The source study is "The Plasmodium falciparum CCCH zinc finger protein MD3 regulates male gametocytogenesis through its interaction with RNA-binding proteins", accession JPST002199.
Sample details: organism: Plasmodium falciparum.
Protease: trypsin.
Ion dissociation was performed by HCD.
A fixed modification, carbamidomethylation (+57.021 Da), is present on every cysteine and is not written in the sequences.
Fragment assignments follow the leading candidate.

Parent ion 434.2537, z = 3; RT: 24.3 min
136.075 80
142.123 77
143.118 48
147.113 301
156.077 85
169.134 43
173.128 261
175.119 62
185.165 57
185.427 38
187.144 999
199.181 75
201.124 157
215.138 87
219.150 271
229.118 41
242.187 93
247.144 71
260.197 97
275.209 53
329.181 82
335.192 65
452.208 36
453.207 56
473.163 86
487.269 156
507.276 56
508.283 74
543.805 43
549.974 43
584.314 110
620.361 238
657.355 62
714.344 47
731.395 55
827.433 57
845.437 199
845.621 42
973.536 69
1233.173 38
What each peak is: 147.113 = y1 +K | 260.197 = y2 +L | 187.144 = y3²⁺ +I | 731.395 = y6 +NED | 845.437 = y7 +N | 973.536 = y8 +K | 487.269 = y8²⁺ | 543.805 = y9²⁺ +I | 215.138 = b2 +TI | 242.187 = y2-H2O | 827.433 = y7-H2O | 201.124 = internal-DI-CO | 229.118 = internal-DI | 473.163 = internal-NNED
Plausible peptides:
#1 TIIKNNEDILK [near certain, 99%]
Modified residues: none | Monoisotopic mass: 1299.7398 Da | Precursor mass error: -0.4 ppm | Intensity explained: 53% | Bond coverage: 7 of 10 | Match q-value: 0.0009